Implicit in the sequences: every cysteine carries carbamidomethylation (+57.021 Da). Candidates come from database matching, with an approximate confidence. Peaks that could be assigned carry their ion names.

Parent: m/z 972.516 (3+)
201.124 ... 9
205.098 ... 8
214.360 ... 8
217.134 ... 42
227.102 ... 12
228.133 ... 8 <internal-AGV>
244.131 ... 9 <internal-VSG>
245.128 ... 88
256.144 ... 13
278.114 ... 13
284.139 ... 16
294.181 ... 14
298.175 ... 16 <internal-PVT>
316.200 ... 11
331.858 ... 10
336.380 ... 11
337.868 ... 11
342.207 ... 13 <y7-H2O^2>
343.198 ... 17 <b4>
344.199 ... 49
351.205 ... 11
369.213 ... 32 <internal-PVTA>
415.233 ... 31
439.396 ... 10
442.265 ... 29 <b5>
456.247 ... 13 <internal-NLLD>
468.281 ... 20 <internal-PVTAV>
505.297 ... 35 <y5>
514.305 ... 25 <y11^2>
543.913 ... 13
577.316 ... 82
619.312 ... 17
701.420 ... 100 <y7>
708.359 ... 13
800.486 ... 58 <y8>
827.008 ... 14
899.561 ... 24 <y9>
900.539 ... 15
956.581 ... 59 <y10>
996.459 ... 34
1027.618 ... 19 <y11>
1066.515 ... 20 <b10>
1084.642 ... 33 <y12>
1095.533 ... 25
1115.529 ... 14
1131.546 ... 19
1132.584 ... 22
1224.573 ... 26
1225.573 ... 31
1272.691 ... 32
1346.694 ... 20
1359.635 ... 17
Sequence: VVSGVSYTCLYNLLDFGAGVVPVTAVSK (prob. 0.90)
Modified residues: only the fixed ones
Monoisotopic mass: 2914.5150 Da
Share of listed intensity explained: 41%
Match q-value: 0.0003
Measured neutral mass: 2914.526 Da
Residues whose order the peaks leave open: V1-G4, S6-L10, Y11-F16, P22-V23, T24-K28

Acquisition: Proteolysis: trypsin. The fragmentation method was HCD.